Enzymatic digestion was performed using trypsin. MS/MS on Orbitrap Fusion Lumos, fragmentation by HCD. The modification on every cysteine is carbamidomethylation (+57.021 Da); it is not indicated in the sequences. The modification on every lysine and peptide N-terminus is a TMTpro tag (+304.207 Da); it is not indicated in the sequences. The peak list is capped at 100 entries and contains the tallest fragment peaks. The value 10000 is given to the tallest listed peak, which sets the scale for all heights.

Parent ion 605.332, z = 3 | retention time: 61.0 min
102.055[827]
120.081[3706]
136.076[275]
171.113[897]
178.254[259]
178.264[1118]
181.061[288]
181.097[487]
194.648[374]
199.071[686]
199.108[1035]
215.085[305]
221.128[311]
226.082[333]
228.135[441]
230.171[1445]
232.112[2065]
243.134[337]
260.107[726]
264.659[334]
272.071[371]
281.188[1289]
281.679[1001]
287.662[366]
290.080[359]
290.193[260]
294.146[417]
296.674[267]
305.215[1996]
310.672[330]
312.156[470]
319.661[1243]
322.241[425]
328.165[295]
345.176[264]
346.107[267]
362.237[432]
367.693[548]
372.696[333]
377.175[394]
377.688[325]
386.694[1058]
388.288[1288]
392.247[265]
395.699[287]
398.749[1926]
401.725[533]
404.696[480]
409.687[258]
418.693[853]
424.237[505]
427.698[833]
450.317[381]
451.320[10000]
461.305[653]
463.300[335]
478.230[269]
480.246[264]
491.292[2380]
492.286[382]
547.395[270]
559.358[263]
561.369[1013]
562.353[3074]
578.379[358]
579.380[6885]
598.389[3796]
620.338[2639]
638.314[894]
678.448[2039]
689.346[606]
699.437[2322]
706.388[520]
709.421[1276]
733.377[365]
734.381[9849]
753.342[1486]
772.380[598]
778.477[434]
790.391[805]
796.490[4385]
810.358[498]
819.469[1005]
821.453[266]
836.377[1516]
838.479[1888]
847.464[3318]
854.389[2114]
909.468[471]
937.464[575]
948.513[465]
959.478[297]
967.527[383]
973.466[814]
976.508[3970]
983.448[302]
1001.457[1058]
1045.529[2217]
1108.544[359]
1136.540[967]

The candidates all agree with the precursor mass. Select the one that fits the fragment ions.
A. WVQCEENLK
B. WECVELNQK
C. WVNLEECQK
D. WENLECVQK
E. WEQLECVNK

D; WENLECVQK.

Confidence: almost certain, 99%
Fragment ions: 102.055 -> imm E, 228.135 -> int NL, 232.112 -> int CV-CO, 243.134 -> int LE, 260.107 -> int CV, 272.071 -> int EC-H2O, 281.679 -> y2-NH3++, 290.080 -> int EC, 290.193 -> y2++, 305.215 -> intact tag, 451.320 -> y1, 463.300 -> a1, 491.292 -> b1, 561.369 -> y2-H2O, 562.353 -> y2-NH3, 579.380 -> y2, 620.338 -> b2, 678.448 -> y3, 706.388 -> a3, 734.381 -> b3, 819.469 -> a4, 821.453 -> y4-NH3, 838.479 -> y4, 847.464 -> b4, 948.513 -> a5, 959.478 -> b5-NH3, 967.527 -> y5, 976.508 -> b5, 1108.544 -> a6, 1136.540 -> b6